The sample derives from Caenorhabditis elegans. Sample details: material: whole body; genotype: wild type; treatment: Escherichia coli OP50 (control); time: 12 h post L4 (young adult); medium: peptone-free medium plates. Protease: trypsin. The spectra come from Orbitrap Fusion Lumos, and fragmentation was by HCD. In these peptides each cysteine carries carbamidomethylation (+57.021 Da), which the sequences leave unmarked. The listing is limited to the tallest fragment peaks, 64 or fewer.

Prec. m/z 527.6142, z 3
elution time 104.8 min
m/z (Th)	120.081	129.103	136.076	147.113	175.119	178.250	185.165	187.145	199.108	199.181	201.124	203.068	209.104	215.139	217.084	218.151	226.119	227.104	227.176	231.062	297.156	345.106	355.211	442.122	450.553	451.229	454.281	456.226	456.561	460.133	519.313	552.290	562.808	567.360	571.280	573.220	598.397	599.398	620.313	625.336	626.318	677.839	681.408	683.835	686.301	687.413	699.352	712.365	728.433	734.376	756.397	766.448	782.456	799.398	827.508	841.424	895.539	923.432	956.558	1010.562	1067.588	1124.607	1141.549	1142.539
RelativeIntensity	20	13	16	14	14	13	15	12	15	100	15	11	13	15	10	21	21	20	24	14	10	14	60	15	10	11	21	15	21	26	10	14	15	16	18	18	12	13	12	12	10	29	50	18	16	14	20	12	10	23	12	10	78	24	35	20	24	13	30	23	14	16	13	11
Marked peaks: y1 147.113, y2 218.151, y3 355.211, y4 454.281, y5 567.360, y6 681.408, y7 782.456, y8 895.539, y9 1010.562, y10 1067.588, y11 1124.607, y11^2 562.808, y12^2 620.313, y13^2 677.839, y14^2 734.376, b2 227.176, b6 571.280, b7 686.301, b8 799.398, y1-H2O 129.103, y2-NH3 201.124, a2 199.181, int(LT-CO) 187.145, int(DD-CO) 203.068, int(HA) 209.104, int(LT) 215.139, int(DD) 231.062, int(DDGG) 345.106
Leading candidate: ILDDGGDLTNLVHAK
Confidence in the match: almost certain, 99%
Modifications: none
Formula: C68H113N19O24
Calculated mass: 1579.8206 Da
Matched intensity: 56%
Bonds covered: 14 of 14
Source protein: Adenosylhomocysteinase (ahcy-1, P27604)
Observed mass: 1579.821 Da